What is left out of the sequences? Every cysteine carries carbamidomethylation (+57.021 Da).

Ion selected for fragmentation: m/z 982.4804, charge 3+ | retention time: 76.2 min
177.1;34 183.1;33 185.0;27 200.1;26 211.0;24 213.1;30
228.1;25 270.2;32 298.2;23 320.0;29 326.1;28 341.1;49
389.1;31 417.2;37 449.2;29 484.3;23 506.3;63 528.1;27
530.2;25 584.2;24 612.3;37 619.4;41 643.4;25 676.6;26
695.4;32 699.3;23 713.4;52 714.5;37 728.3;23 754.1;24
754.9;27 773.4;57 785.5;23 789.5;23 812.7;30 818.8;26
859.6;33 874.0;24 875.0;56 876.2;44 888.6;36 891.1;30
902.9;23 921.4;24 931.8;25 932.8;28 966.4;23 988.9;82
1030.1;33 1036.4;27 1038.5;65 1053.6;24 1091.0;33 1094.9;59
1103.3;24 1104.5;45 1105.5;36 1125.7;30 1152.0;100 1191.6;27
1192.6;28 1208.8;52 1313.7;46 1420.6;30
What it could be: {"GFDPLLNLVLDGTIEYMR[Label:13C(6)15N(4)]DPDDQYK[Label:13C(6)15N(2)]": 0.99}
Modified residues: a heavy SILAC label on R18 and a heavy SILAC label on K25; Chemical formula: C119[13C]12H199N25[15N]6O43S; Calculated monoisotopic mass: 2944.4283 Da; Explained intensity: 35%; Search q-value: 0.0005; Protein match: U6 snRNA-associated Sm-like protein LSm7 (LSM7, Q9UK45)
Peak assignments:
1152.0  y_19++
988.9  y_16++
1038.5  y_17++
1094.9  y_18++
773.4  y_6
875.0  y_14++
1208.8  y_20++
1313.7  y_22++
417.2  b_4
888.6  y_7
177.1  a_2
320.0  b_3
932.8  y_15++
1036.4  y_8-H2O
676.6  y_5
530.2  b_5
643.4  b_6

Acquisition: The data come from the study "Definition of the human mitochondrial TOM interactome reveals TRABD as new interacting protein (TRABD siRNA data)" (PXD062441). In terms of species, the sample is from Homo sapiens. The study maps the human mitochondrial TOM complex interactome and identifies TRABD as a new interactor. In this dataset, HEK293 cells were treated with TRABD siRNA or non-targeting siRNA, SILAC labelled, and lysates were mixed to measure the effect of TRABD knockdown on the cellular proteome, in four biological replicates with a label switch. SILAC-labelled HEK293 Flp-In T-REx cells, siRNA knockdown for 72 h, equal lysate amounts mixed, urea lysis, reduction/alkylation, tryptic in-solution digestion; Vanquish Neo UHPLC coupled to Orbitrap Ascend Tribrid. Sample conditions: strain: HEK293 Flp-In T-REx; material: whole cell lysate; medium: SILAC DMEM high glucose with 10% dialyzed FBS; time: 72 h after siRNA transfection; silac mix: TRABD siRNA versus non-targeting siRNA. Digestion of the proteins employed trypsin. Instrument and fragmentation method: Orbitrap Ascend, HCD. Fragments were measured at unit resolution, so match them within 0.5 m/z.